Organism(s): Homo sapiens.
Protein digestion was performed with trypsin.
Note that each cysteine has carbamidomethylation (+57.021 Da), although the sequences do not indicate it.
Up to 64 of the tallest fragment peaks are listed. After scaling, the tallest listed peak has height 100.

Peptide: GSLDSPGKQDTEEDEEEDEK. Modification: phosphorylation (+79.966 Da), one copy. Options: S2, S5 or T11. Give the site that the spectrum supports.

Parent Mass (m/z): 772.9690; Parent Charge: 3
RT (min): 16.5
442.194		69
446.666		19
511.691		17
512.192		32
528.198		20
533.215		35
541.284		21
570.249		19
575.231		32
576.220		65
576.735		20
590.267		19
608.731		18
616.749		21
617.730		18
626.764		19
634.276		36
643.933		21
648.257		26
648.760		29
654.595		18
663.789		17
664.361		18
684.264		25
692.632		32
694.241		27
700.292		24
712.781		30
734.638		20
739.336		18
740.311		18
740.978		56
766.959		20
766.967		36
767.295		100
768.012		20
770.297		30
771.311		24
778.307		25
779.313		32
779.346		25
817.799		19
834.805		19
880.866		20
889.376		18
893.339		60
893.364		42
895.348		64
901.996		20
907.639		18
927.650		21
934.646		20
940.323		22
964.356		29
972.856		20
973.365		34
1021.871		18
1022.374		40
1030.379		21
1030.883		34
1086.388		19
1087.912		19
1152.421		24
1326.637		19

The modification lies on S5, hence GSLDS[Phospho]PGKQDTEEDEEEDEK. Compatible with y16++ at 972.856 and y17++ at 1030.379: S5. Not compatible: S2. What is seen for b10++ at 533.215, y11++ at 684.264 and b7+ at 694.241 fits S5 and does not fit T11.

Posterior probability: 0.95
Peak assignments:
- 442.194: b5-H3PO4+
- 511.691: y8++
- 533.215: b10++
- 575.231: b11-NH3++
- 576.220: y9++
- 617.730: y10-H2O++
- 648.257: b12++
- 648.760: b12++ isotope
- 663.789: b13-H3PO4++
- 684.264: y11++
- 694.241: b7+
- 712.781: b13++
- 740.311: prec-H3PO4+++
- 766.967: prec-H2O+++
- 767.295: prec-NH3+++
- 770.297: b14++
- 778.307: y6+
- 834.805: b15++
- 880.866: y15-NH3++
- 889.376: y15++
- 893.339: y7+
- 964.356: y16-NH3++
- 972.856: y16++
- 973.365: y16++ isotope
- 1021.871: y17-NH3++
- 1022.374: y8+
- 1030.379: y17++
- 1030.883: y17++ isotope